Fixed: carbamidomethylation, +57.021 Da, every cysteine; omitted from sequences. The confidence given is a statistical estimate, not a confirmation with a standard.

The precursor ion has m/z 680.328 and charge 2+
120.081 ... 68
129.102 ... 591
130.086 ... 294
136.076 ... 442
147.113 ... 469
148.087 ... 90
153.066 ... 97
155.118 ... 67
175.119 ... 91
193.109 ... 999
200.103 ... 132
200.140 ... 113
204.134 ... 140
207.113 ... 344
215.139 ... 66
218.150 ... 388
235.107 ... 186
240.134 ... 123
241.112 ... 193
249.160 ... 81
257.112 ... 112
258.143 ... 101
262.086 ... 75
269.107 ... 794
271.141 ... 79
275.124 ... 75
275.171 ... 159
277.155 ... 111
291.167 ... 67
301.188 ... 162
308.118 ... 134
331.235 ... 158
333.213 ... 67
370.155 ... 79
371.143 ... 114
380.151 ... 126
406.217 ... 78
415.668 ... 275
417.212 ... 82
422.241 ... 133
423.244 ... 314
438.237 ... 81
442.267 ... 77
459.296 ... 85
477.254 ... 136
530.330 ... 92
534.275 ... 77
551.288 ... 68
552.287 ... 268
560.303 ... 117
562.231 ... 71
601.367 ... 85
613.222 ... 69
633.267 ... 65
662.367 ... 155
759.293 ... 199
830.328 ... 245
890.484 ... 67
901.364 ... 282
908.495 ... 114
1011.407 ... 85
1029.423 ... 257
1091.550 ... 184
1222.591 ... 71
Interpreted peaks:
y1 147.113
y2 218.150
y3 331.235
y4 459.296
y5 530.330
y6 601.367
y6^2 301.188
y10 1091.550
y11 1222.591
b2 269.107
b3 370.155
b6 759.293
b6^2 380.151
b7 830.328
b7^2 415.668
b8 901.364
b9 1029.423
y1-H2O 129.102
y1-NH3 130.086
y2-H2O 200.140
y4-NH3 442.267
b5-H2O 613.222
b6-H2O^2 371.143
b9-H2O 1011.407
a2 241.112
int(QA) 200.103
int(TC) 262.086
int(QAA) 271.141
Match: HMTCTQAAQIAK
Assignment confidence: confident, 99%
Modifications: only the fixed ones; Elemental formula: C55H94N18O18S2; Calculated monoisotopic mass: 1358.6435 Da; Matched intensity: 51%; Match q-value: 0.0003; Protein match: Ribonuclease Z (rnz, Q73LB4); Residues: 247-258; Observed mass: 1358.641 Da

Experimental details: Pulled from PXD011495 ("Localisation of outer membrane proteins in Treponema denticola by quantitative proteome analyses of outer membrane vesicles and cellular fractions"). Source species: Treponema denticola ATCC 35405. Recorded for this sample: strain: ATCC 35405. The digest was prepared with trypsin. Data were collected with HCD fragmentation on Q Exactive.